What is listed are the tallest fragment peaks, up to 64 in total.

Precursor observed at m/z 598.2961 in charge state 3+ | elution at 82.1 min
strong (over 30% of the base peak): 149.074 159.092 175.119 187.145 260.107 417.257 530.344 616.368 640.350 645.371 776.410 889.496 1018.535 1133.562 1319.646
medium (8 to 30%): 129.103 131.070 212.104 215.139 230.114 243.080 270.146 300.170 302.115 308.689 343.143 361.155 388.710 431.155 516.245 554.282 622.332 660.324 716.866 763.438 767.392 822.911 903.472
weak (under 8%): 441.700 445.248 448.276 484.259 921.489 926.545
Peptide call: MQTLWDEIMDINKR
Posterior probability: 99%
Also possible: nothing close
Modified residues: none; Elemental formula: C77H125N21O24S2; Bond coverage: 11 of 13; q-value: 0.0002; Observed mass: 1791.866 Da; Order taken from the database: M1-Q2, N12-K13
Labelled peaks:
mz,ion
159.092,Imm-W
175.119,y1
187.145,internal TL-CO
212.104,internal QT-H2O
215.139,internal TL
230.114,internal QT
243.080,b2-NH3
260.107,b2
300.170,internal LW
302.115,internal WD
343.143,b3-H2O
361.155,b3
388.710,y6²⁺
417.257,y3
431.155,internal WDE
445.248,y7²⁺
516.245,internal TLWD
530.344,y4
645.371,y5
660.324,b5
716.866,y11²⁺
767.392,y12²⁺
776.410,y6
822.911,y13-NH3²⁺
889.496,y7
1018.535,y8
1133.562,y9
1319.646,y10

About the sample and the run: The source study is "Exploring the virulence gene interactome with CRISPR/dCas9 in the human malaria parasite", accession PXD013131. This sample is of Plasmodium falciparum 3D7 origin. The study identifies proteins associated with var virulence gene regulatory elements in Plasmodium falciparum by targeting a tagged, catalytically inactive Cas9 to var promoters or introns, cross-linking, and immunoprecipitating chromatin for label-free proteomics. A non-targeted dCas9 strain served as background control, with replicate immunoprecipitations per strain. Conditions of this sample: strain: 3D7. For digestion, trypsin was used. Instrument used: Q Exactive HF-X. Fragmentation used: HCD.